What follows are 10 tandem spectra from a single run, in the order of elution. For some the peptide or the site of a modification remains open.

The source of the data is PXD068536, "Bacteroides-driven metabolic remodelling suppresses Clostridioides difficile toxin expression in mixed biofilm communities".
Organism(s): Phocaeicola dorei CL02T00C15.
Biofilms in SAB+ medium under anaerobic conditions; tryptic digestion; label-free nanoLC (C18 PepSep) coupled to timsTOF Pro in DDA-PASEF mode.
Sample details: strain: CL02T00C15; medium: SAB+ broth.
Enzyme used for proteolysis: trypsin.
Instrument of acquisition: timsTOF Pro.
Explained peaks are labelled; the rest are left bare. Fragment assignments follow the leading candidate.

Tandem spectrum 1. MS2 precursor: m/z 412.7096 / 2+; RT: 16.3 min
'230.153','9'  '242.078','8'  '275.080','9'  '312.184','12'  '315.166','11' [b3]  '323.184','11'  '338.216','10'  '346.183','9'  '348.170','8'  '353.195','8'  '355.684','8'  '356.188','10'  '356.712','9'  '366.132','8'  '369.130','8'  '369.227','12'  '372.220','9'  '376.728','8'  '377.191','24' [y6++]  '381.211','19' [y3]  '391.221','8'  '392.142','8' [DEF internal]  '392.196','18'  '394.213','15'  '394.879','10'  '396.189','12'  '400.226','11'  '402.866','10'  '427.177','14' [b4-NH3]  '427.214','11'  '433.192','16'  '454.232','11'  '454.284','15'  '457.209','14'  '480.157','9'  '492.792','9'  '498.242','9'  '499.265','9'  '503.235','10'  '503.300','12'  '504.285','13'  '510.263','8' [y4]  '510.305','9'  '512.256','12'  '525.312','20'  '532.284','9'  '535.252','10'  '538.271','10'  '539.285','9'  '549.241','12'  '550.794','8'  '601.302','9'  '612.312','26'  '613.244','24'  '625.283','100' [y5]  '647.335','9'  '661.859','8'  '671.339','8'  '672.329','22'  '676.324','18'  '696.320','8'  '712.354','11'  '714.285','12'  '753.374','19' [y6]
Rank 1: AKDEFSK
Confidence in the match: strong, 95%
Monoisotopic mass: 823.4076 Da
Precursor mass error: -3.6 ppm
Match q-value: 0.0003

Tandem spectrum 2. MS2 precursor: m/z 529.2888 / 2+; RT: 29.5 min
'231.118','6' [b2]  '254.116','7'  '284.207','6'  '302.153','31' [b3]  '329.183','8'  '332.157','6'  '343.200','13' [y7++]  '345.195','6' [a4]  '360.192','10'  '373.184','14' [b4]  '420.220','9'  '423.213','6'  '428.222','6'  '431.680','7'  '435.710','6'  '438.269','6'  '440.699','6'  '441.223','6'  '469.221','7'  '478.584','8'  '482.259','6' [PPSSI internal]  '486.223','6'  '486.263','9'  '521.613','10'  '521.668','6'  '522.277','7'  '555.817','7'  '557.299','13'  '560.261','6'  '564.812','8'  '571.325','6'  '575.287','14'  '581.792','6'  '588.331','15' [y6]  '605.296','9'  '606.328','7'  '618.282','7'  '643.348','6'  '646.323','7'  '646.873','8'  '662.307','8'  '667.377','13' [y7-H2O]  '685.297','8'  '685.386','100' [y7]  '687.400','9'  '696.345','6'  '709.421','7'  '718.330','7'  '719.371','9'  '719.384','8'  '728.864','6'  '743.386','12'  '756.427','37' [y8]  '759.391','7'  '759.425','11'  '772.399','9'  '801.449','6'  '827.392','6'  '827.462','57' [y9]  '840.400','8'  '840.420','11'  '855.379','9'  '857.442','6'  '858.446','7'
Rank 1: MVAAPPSSIGK
Confidence in the match: strong, 90%
Monoisotopic mass: 1056.5638 Da
Precursor mass error: -0.7 ppm
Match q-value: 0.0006

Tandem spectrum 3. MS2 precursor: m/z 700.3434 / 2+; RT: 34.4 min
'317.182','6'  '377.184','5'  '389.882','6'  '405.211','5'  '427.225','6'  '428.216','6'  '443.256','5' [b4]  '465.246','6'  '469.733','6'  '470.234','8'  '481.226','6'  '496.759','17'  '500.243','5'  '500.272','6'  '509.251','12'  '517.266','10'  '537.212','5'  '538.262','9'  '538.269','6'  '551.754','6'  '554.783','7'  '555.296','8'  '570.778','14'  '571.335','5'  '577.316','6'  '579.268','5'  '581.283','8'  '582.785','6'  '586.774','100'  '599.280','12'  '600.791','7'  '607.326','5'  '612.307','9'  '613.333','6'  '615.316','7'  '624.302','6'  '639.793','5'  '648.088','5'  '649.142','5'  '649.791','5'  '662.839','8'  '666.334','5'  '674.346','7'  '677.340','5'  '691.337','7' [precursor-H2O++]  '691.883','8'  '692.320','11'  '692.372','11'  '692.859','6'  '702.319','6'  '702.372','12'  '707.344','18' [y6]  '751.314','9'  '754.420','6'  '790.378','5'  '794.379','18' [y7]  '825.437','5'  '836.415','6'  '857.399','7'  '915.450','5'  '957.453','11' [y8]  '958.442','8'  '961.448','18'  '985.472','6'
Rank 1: TVLEYSPSQGYR
Confidence in the match: strong, 90%
Monoisotopic mass: 1398.6779 Da
Precursor mass error: -4.1 ppm
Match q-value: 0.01

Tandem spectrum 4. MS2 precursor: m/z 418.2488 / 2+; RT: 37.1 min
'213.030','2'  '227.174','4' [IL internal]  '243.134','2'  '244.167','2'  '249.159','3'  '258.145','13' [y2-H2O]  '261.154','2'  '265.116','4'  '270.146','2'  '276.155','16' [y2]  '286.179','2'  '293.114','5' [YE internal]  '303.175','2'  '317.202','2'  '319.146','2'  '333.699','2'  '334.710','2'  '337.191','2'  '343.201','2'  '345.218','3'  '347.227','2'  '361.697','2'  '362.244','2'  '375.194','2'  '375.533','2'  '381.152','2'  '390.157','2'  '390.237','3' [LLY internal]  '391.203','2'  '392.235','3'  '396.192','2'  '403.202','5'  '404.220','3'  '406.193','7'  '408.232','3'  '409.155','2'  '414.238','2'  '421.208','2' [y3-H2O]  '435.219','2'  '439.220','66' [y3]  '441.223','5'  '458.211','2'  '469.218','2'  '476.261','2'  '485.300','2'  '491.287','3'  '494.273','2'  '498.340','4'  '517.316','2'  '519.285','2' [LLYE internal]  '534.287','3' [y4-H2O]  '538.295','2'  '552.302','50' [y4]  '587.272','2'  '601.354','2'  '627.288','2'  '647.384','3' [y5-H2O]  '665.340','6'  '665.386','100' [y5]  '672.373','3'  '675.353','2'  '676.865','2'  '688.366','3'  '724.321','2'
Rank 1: GILLYEK
Confidence in the match: strong, 95%
Monoisotopic mass: 834.4851 Da
Precursor mass error: -2.5 ppm
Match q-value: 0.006

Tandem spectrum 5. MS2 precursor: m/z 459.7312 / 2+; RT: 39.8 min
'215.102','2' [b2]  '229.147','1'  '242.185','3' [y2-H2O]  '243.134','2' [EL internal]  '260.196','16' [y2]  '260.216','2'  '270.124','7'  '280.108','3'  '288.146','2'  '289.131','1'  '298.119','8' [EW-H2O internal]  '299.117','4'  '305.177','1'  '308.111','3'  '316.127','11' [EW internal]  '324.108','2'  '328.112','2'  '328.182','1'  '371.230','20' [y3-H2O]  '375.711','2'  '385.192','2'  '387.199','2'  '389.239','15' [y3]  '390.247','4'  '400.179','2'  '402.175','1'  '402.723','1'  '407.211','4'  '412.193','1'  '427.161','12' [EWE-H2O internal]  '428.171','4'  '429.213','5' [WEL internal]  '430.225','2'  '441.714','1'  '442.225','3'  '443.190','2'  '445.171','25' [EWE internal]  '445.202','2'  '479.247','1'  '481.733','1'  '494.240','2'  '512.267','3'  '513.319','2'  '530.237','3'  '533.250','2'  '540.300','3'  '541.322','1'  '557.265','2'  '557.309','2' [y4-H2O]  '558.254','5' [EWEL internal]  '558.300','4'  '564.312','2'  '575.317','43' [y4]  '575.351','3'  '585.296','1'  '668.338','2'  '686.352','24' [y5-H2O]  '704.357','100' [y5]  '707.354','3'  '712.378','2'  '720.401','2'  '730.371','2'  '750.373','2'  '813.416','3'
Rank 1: DVEWELK
Confidence in the match: strong, 95%
Monoisotopic mass: 917.4494 Da
Precursor mass error: -1.7 ppm
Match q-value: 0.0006

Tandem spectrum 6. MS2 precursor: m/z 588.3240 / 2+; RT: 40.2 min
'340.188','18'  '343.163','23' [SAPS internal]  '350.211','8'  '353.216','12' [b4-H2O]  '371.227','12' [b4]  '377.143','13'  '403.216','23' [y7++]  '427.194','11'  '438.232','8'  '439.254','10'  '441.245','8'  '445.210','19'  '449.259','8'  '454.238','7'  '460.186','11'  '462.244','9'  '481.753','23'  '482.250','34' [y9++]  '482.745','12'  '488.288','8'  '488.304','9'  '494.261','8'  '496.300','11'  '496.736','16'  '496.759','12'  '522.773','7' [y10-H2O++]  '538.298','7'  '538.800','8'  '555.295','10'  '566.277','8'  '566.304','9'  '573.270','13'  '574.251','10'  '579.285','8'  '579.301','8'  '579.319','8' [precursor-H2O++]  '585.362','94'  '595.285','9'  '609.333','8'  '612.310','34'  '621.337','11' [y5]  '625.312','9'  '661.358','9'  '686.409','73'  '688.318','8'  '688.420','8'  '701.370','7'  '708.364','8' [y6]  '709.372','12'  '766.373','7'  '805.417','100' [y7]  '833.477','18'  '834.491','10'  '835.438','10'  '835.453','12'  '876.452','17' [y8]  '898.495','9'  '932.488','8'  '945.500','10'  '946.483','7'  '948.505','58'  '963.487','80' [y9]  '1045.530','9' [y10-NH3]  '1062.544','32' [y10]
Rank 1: IVSAPSEGLFR
Confidence in the match: very strong, 99%
Monoisotopic mass: 1174.6346 Da
Precursor mass error: -1.0 ppm
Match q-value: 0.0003

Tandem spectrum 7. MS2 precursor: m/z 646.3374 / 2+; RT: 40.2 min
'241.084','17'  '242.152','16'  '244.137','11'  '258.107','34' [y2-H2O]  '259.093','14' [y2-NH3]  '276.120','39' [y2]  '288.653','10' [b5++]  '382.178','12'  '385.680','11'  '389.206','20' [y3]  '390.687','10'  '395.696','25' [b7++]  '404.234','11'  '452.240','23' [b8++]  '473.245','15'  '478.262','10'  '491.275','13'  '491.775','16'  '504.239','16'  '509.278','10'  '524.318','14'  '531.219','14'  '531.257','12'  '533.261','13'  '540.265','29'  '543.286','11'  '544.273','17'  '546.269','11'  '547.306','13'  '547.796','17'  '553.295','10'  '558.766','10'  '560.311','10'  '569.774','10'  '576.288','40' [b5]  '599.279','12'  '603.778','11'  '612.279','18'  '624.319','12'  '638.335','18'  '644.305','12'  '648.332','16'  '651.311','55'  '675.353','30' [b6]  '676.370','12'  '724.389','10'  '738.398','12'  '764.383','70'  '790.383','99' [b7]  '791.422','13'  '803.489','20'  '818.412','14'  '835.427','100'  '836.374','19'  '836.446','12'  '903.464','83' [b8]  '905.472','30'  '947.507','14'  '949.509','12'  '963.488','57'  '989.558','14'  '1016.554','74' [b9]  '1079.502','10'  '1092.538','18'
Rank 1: RANYAVDLIQE
Confidence in the match: very strong, 99%
Monoisotopic mass: 1290.6568 Da
Precursor mass error: +2.7 ppm
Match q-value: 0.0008

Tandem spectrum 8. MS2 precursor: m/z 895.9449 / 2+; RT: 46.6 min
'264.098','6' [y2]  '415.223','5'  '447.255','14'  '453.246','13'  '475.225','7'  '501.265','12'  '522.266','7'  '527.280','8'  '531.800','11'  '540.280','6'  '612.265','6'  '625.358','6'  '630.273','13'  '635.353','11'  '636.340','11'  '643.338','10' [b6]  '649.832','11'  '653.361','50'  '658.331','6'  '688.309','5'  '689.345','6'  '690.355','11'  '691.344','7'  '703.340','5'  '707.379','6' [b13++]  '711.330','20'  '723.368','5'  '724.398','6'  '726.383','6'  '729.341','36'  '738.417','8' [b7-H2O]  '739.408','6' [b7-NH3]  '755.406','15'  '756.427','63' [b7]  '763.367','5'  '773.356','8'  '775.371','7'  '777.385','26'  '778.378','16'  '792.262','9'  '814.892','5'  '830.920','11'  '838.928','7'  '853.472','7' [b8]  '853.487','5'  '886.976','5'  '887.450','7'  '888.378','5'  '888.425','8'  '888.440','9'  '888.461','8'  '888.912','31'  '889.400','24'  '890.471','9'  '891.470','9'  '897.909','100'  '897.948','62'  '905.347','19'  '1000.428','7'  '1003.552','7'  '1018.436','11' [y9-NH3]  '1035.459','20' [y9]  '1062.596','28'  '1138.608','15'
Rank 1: KADINTIPFGENLNMN
Confidence in the match: strong, 90%
Monoisotopic mass: 1789.8669 Da
Precursor mass error: +4.7 ppm
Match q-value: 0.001

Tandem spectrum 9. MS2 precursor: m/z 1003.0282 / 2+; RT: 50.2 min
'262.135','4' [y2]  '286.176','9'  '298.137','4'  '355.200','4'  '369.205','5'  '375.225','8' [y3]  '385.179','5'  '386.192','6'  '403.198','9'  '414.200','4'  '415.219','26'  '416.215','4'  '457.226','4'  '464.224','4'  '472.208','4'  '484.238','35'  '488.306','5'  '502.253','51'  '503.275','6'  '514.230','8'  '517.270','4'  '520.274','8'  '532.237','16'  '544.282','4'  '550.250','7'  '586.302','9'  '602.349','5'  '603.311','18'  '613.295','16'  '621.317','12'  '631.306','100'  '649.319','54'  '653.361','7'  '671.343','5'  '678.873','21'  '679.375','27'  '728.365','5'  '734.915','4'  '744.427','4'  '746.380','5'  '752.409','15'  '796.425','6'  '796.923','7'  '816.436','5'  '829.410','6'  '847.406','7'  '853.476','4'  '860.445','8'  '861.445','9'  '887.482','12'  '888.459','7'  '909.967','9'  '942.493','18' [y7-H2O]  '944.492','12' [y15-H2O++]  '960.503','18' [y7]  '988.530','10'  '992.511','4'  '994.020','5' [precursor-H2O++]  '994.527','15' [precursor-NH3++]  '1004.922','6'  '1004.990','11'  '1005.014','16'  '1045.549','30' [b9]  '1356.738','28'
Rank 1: VDLAEQIYLWRQDLDK
Confidence in the match: weak, 60%
Competing matches: none of these, weak, 40%

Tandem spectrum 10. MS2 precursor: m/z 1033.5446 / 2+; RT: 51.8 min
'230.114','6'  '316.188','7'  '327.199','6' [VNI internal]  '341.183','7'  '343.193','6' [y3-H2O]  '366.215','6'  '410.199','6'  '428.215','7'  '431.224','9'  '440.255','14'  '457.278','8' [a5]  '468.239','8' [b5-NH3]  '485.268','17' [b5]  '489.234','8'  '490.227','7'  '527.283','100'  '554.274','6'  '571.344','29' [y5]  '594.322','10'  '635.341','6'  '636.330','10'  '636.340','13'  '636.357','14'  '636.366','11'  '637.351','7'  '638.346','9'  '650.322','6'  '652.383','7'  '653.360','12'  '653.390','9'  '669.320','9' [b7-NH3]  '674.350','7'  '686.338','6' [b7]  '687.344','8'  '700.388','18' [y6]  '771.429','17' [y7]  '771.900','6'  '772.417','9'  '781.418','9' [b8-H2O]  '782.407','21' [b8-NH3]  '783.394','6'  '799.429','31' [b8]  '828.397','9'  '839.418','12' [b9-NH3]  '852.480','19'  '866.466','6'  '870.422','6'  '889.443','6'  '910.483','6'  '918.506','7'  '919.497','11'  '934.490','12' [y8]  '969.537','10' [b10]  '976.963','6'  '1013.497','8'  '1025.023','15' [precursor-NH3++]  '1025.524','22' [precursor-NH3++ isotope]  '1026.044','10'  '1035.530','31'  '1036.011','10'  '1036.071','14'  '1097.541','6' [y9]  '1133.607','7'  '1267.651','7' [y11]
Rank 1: GTVNISNIGLYYAEPLVDK
Confidence in the match: strong, 90%
Monoisotopic mass: 2065.0732 Da
Precursor mass error: +0.7 ppm
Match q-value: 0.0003